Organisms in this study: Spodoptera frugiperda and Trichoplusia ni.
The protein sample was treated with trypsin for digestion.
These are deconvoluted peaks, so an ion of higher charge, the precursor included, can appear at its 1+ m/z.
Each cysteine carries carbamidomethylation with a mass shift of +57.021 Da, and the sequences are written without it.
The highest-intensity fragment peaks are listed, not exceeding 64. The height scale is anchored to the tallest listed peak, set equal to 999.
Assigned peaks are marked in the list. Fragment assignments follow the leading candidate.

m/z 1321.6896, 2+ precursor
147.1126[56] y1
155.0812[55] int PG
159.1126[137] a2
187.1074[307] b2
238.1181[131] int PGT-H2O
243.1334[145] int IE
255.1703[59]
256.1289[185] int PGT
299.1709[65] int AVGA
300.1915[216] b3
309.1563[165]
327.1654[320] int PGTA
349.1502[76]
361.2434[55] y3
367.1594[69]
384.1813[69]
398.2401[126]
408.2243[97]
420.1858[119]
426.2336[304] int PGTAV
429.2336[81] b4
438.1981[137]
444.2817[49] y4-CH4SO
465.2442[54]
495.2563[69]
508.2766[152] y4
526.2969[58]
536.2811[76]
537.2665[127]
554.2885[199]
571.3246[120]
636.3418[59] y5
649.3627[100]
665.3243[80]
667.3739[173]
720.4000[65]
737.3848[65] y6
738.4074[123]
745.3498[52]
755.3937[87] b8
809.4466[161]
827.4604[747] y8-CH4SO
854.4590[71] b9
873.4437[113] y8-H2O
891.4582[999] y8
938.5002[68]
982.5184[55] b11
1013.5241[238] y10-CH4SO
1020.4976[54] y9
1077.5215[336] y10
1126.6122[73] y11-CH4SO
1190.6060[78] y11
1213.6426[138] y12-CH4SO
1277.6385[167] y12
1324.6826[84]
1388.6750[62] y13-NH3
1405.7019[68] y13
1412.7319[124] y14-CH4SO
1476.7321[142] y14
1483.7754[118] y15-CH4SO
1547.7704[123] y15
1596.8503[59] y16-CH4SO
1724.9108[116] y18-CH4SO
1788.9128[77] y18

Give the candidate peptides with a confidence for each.
SVIEPGTAVGALAAQSIGEPGTQM[+15.9949]TLK 99%

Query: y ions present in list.
y1, y3, y4, y5, y6, y8, y9, y10, y11, y12, y13, y14, y15 and y18.

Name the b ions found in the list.
b2, b3, b4, b8, b9 and b11.